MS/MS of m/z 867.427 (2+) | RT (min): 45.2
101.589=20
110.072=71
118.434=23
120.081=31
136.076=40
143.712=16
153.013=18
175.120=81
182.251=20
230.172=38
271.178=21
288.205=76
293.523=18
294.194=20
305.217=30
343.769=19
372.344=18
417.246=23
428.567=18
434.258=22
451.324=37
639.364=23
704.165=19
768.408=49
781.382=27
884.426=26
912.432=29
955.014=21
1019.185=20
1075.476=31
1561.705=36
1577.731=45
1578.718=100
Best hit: (+304.21)-EMESMYIEELR
Confidence: 99%
Competing matches: none
Modifications: a TMTpro tag on the N-terminus
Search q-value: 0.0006
Measured neutral mass: 1732.839 Da
Residues whose order the peaks leave open: M2-S4, M5-Y6, I7-E8
Peak assignments:
- immonium Y, 136.08
- y1, 175.12
- y2-NH3, 271.18
- y2, 288.21
- intact tag, 305.22
- y3, 417.25
- b1, 434.26
- b4, 781.38
- b6, 1075.48

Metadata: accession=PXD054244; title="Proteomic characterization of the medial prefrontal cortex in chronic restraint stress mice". Taxon: Mus musculus. The sample: material: medial prefrontal cortex. Enzyme: trypsin. These spectra were measured on Orbitrap Fusion Lumos.